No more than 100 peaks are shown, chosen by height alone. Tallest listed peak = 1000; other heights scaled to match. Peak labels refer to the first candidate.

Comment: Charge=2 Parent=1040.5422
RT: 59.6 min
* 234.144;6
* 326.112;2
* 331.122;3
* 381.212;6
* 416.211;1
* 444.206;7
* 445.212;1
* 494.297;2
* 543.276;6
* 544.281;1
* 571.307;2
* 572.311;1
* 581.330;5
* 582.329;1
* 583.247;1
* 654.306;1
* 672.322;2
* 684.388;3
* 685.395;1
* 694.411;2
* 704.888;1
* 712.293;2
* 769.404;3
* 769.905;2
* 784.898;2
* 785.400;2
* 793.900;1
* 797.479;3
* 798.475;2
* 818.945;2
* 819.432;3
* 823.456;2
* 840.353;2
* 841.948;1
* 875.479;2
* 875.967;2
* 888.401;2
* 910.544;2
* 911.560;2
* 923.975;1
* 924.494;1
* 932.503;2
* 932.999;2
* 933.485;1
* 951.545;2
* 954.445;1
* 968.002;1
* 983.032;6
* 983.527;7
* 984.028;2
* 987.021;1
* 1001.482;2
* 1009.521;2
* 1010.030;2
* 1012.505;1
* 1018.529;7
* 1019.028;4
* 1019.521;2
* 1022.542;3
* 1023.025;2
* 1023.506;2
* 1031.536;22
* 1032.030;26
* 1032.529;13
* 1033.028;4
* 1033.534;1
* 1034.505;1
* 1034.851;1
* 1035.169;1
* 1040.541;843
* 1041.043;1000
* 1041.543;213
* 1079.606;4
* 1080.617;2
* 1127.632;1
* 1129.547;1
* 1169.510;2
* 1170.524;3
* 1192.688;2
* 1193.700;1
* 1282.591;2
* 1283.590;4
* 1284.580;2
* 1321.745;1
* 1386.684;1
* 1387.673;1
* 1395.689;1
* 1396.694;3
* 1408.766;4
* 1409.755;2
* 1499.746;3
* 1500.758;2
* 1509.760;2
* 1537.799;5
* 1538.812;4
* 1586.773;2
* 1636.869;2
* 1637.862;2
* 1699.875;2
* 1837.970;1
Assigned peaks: y2 (234.144), y3 (381.212), y4 (494.297), y5 (581.330), y6 (694.411), y7 (823.456), y8 (951.545), y9 (1079.606), y10 (1192.688), y11 (1321.745), y12 (1408.766), y12++ (704.888), y13 (1537.799), y13++ (769.404), y14 (1636.869), y14++ (818.945), y15++ (875.479), y16++ (932.503), y17++ (983.032), b3 (331.122), b4 (444.206), b5 (543.276), b6 (672.322), b8 (888.401), b9 (1001.482), b10 (1129.547), b12 (1386.684), b13 (1499.746), b14 (1586.773), b14++ (793.900), b15 (1699.875), b16++ (923.975), b6-H2O (654.306), b14-H2O++ (784.898), b14-NH3++ (785.400), a4 (416.211), precursor-H2O++ (1031.536), precursor++ (1040.541), b4 isotope (445.212), b5 isotope (544.281), y5 isotope (582.329), y13++ isotope (769.905), y16++ isotope (932.999), y17++ isotope (983.527), y17++ 2nd isotope (984.028), precursor-H2O++ isotope (1032.030), precursor-H2O++ 2nd isotope (1032.529), precursor-H2O++ 3rd isotope (1033.028), precursor++ isotope (1041.043), precursor++ 2nd isotope (1041.543), y9 isotope (1080.617), y10 isotope (1193.700), b13 isotope (1500.758), y13 isotope (1538.812), y14 isotope (1637.862)
Proposed sequence: DTNLVESEIQKEISLFSK, 0.99
Monoisotopic mass: 2079.0736 Da
Precursor mass error: -1.8 ppm
Intensity explained: 96%
Backbone bonds with an ion: 16 of 17
Observed mass: 2079.070 Da

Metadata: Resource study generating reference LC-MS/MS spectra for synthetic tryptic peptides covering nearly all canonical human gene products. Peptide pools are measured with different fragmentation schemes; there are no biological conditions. The sample: run type: standard. For these spectra the fragmentation method was HCD. The peptides are synthetic standards.